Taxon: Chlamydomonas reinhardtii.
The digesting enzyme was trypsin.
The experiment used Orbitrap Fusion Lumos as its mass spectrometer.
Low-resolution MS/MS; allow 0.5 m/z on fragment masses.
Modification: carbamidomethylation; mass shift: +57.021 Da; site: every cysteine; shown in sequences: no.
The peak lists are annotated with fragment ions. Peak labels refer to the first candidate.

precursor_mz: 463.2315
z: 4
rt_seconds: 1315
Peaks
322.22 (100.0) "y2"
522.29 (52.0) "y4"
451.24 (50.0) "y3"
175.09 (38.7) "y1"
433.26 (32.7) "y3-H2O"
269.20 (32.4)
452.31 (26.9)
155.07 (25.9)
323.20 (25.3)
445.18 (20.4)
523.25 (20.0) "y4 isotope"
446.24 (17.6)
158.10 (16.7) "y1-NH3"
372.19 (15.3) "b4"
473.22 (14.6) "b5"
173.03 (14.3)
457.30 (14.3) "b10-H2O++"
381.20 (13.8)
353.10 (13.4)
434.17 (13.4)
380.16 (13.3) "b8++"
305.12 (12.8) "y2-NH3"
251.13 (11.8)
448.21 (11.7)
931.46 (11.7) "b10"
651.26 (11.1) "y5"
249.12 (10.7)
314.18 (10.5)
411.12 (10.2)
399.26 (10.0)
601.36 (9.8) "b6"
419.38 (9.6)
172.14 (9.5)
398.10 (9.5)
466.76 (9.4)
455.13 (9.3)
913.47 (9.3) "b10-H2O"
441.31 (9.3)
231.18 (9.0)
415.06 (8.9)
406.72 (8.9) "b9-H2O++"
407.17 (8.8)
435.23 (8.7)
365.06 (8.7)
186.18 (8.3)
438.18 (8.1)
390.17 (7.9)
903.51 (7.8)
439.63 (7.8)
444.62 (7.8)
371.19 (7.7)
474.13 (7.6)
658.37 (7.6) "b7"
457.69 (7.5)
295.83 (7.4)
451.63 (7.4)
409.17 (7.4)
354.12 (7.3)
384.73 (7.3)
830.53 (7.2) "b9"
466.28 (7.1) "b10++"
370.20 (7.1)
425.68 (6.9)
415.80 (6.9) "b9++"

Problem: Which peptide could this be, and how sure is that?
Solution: {"GGKETKGTATPGNEAEFR": "high"}